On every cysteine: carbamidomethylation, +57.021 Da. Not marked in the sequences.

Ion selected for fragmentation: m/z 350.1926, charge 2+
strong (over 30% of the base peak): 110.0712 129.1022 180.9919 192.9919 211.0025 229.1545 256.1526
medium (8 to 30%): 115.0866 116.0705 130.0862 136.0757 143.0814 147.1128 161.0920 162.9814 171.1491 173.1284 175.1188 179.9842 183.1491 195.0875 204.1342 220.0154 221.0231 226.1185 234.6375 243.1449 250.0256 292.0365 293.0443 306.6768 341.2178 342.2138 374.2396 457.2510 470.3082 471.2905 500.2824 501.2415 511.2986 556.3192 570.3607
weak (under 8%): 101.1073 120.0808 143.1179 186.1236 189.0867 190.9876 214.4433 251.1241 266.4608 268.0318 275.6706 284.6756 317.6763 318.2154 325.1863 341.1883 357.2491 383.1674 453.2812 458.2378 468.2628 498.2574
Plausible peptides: {"STHGIGK": "99%"}
Modifications: none
Elemental formula: C29H50N10O10
Explained intensity: 31%
Bond coverage: 6 of 6
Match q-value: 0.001
Measured neutral mass: 698.371 Da
Residues whose order the peaks leave open: none
Ion assignments: 101.1073 is imm(K), 110.0712 is imm(H), 129.1022 is y1-H2O, 130.0862 is y1-NH3, 147.1128 is y1, 161.0920 is a2, 186.1236 is y2-H2O, 189.0867 is b2, 204.1342 is y2, 256.1526 is y5++, 306.6768 is y6++, 341.1883 is precursor-H2O++, 374.2396 is y4, 383.1674 is b4, 511.2986 is y5

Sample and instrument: The sample was digested using trypsin. These are HCD spectra acquired on Orbitrap Exploris 480.